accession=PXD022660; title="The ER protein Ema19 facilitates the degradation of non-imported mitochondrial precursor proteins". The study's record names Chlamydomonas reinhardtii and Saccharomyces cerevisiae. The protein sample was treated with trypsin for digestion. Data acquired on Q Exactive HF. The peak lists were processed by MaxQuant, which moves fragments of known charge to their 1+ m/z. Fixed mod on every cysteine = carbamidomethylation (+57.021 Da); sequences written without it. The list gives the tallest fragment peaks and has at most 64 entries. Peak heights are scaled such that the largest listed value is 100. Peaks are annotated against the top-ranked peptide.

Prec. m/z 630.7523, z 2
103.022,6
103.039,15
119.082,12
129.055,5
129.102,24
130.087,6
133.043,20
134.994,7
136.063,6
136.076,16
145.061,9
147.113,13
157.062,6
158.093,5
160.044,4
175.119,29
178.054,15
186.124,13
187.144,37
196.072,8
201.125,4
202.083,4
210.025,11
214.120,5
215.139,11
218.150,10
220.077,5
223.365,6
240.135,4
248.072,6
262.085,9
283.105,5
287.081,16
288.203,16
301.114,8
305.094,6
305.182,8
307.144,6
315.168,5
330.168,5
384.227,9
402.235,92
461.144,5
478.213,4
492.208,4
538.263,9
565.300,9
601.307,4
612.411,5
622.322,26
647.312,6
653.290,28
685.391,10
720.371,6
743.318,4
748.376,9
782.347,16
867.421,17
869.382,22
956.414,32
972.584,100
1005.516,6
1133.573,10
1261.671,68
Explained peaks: 129.10 = y1-H2O | 130.09 = y1-NH3 | 133.04 = immonium C(cam) | 136.08 = immonium Y | 145.06 = b1 | 147.11 = y1 | 201.13 = y2-NH3 | 218.15 = y2 | 287.08 = b2-H2O | 305.09 = b2 | 305.18 = y3 | 384.23 = y4-H2O | 402.24 = y4 | 461.14 = b4-H2O | 565.30 = y5 | 622.32 = y6 | 782.35 = y7 | 869.38 = y8 | 956.41 = y9
Possible peptides:
1) [+43.0058]-TCSSCGYPSAK: 90%
Calculated mass: 1259.4911 Da
Backbone bonds with an ion: 10 of 10
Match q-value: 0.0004
From protein: Large ribosomal subunit protein eL37B (RPL37B, P51402)
Location: 33-43
Taxon: Saccharomyces cerevisiae
Neutral mass: 1259.490 Da
Stretches of unproven order: none